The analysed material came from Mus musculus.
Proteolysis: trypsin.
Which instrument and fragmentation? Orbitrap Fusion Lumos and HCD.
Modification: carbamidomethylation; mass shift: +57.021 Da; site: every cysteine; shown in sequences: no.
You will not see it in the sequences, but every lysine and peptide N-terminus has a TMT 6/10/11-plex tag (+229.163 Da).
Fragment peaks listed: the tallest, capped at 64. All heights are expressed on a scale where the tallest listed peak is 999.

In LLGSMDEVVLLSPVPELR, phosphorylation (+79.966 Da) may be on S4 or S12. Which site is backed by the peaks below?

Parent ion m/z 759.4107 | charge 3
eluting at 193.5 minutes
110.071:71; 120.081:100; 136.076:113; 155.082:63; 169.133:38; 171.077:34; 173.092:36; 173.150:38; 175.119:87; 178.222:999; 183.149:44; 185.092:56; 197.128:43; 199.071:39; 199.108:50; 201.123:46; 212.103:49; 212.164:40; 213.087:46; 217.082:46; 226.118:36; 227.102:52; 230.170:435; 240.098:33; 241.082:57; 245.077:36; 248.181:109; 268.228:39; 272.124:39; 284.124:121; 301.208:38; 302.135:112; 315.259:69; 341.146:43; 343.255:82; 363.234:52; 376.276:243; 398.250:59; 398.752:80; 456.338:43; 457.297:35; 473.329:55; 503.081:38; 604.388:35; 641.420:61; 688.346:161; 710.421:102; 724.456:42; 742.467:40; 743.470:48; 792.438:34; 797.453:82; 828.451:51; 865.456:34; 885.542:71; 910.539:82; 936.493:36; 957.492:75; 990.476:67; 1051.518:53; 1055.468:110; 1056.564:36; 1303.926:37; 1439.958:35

The site of modification is S4; the peptide is LLGS(ph)MDEVVLLSPVPELR. For y7 at 797.453, y8 at 910.539 and b7 at 1055.468, S4 gives a match and placement on S12 gives none.

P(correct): 99%
Assigned peaks: 175.119 y1 | 230.170 intact tag | 315.259 a1 | 343.255 b1 | 456.338 b2 | 710.421 y6 | 797.453 y7 | 828.451 b6-H3PO4 | 910.539 y8 | 957.492 b7-H3PO4 | 1055.468 b7 | 1056.564 b8-H3PO4